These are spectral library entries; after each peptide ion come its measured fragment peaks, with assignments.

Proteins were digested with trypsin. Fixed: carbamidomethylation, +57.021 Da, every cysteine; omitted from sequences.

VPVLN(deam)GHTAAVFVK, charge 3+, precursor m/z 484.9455
101.072  28
102.055  68
104.053  28
110.071  177 = Imm-H
120.081  665 = Imm-F
129.102  560 = y1-H2O+
130.065  57
130.086  268 = y1-NH3+
136.076  340
143.118  92 = int(AV-CO)
147.113  552 = y1+
157.133  255
159.091  47
169.133  1000 = a2+
171.113  80 = int(AV)
173.092  63 = int(TA)
173.128  81
175.119  116
183.149  50
185.129  303
185.165  186 = int(VL-CO)
187.107  33
187.143  144
191.118  98
197.128  671 = b2+
199.181  338
200.139  30
201.123  69
213.159  57 = int(VL)
215.139  78
218.150  32
219.113  52
221.128  61
227.176  183
233.165  54
235.144  76
237.123  54
242.151  106 = int(AAV)
243.133  69
246.181  154 = y2+
249.160  79
260.197  50
296.164  70
302.346  32
310.118  26
310.164  105
310.211  78 = int(PVL)
360.688  58
393.252  105 = y3+
425.240  83 = int(PVLN(deam))
427.746  61 = y8-H2O++
428.206  33
431.725  114
436.750  63 = y8++
445.918  219
451.923  248 = y13+++
456.258  66 = y9-H2O++
465.265  114 = y9++
467.263  32
467.759  27
472.254  25 = b10-H2O++
481.258  166 = b10++
499.325  129
513.772  164 = y10-H2O++
522.777  385 = y10++
543.346  26
563.358  107 = y5+
570.313  255 = y11-H2O++
572.376  80
579.319  487 = y11++
612.352  59
613.351  61
619.847  59 = y12-H2O++
620.344  66 = y12-NH3++
628.367  52
628.854  157 = y12++
634.394  145 = y6+
652.304  31
668.368  29 = y13-H2O++
677.384  126 = y13++
687.402  128
706.390  33
721.369  62
726.442  31
735.442  188 = y7+
737.451  41
741.458  177
742.451  67
743.333  28
753.393  56
765.393  69
786.471  240
799.367  29
857.513  166
912.462  59
929.518  51 = y9+
961.504  50 = b10+
1011.523  64
1044.542  191 = y10+
1157.625  72 = y11+
Confidence: 99%

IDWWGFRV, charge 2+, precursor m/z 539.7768
84.045  51
84.081  78
86.097  1000 = Imm-L/I
87.055  15
101.071  37
102.056  59
104.053  78
110.071  42
115.086  14
120.081  223 = Imm-F
129.102  150
130.065  89
130.086  36
133.063  12
136.076  169
143.117  19
147.113  71
157.133  33
159.077  21
159.091  376 = Imm-W
159.113  30
167.056  17
169.052  14
169.133  15
170.060  18
171.114  26
173.056  14
173.128  46
174.054  10
175.119  82
183.112  48
183.149  39
185.129  28
185.164  109
187.070  12
187.144  35
188.071  13
197.128  43
199.181  15
200.139  14
201.123  101 = a2+
203.122  12
204.134  13
205.098  11 = int(GF)
213.159  16
214.097  13
215.138  31
216.136  11
217.081  31
227.178  11
229.118  106 = b2+
235.107  13
235.143  12
240.133  11
244.090  11
244.165  34
246.156  29
249.160  10
260.197  14
274.118  13 = int(DW-CO)
274.189  13 = y2+
278.113  13
288.203  107
299.061  34
300.062  68
301.059  88
302.058  66
302.114  29 = int(DW)
321.129  71
345.173  12
348.121  39
361.194  13
362.027  12
379.206  40
415.195  35 = b3+
417.032  17
417.202  11 = y6-NH3++
418.033  57
421.256  16 = y3+
425.726  11 = y6++
478.277  217 = y4+
565.285  13
595.263  14
608.277  14
651.305  11
653.851  16
655.295  40
664.358  184 = y5+
703.341  11
704.346  31
708.340  12
711.835  54
751.356  18
760.367  14
795.373  34
850.434  129 = y6+
957.515  27
965.459  84 = y7+
Confidence: 99%

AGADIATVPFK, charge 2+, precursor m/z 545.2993
84.045  69
84.081  171 = Imm-K-NH3
86.097  1000 = Imm-L/I
87.056  26
88.040  31 = Imm-D
101.071  82 = a2+
102.055  78
104.053  51
110.072  115
112.087  40
115.087  18
120.081  314 = Imm-F
129.066  100 = b2+
129.102  521 = y1-H2O+
130.065  38
130.087  81 = y1-NH3+
136.076  251
143.082  27
143.118  57
147.113  165 = y1+
155.081  69
157.134  45
159.077  23
159.092  28
169.133  34
171.113  44
171.149  207
173.092  38
173.129  60
175.119  144
177.103  45
183.113  37
183.149  27
185.092  35
185.128  49
185.165  183
186.124  46
187.071  30
187.108  33
187.144  47
197.128  59
199.144  134
199.180  160
200.103  86 = b3+
200.138  86
201.124  89
202.082  68
205.098  30
207.113  49
213.160  93
215.139  77
217.135  29
218.150  17
221.092  37
226.120  26
227.175  87
229.119  37
243.135  38
244.092  45 = int(GAD)
244.165  40
245.129  40
249.159  26
260.196  29
268.166  32
271.105  50
288.204  32
289.114  41
294.181  29 = y2+
302.344  25
312.228  27
315.129  108 = b4+
357.178  47 = int(GADI)
383.193  28
384.189  29
391.233  255 = y3+
400.219  43
519.287  48
538.289  38
573.337  144 = y5-H2O+
590.324  46
591.343  47 = y5+
602.317  32
604.317  37
606.319  47
630.353  48
643.839  74
652.843  28
662.389  130 = y6+
686.428  67
687.423  39
703.371  30
717.398  47
775.466  44 = y7+
777.419  41
799.501  30
864.407  53
886.530  42
887.521  34
890.491  35 = y8+
907.450  202
Confidence: 99%